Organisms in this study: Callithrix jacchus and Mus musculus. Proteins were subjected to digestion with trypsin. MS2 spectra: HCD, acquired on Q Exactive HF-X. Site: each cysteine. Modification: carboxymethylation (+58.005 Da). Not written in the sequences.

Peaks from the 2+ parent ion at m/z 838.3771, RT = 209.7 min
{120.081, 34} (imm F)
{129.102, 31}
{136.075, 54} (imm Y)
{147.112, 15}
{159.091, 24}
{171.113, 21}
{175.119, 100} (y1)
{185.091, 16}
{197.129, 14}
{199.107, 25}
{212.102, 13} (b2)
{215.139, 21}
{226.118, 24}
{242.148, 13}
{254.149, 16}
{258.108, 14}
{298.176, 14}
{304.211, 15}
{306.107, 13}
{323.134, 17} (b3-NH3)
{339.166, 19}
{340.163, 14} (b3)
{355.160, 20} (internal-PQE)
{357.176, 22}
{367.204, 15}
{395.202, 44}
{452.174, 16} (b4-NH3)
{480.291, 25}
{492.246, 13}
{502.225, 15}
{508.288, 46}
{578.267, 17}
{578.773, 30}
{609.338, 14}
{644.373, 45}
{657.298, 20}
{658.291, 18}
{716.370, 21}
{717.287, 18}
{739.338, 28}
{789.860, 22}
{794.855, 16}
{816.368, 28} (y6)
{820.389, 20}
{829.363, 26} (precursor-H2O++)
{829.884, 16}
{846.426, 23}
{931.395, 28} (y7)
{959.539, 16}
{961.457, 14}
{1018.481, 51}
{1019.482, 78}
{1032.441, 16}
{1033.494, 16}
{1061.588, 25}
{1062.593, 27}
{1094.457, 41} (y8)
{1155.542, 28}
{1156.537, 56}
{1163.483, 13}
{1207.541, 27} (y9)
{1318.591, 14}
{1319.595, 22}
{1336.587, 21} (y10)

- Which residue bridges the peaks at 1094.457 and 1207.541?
  The residue matching the gap of 113.084 is leucine or isoleucine (L/I), residue mass 113.084.

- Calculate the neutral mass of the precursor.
  The value is 1674.740 Da, the product of (m/z − 1.00728) and 2.

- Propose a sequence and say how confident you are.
  #1 NPQELYDVYCFAR - firm

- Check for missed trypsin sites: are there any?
  None present.

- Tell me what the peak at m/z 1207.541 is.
  Peak m/z 1207.541 -> y9: the last 9 residues (LYDVYCFAR), charge 1+.

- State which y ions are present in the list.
  y1, y6, y7, y8, y9 and y10.

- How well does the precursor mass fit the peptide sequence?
  Since the calculated m/z is 838.3747, the error works out to +2.9 ppm.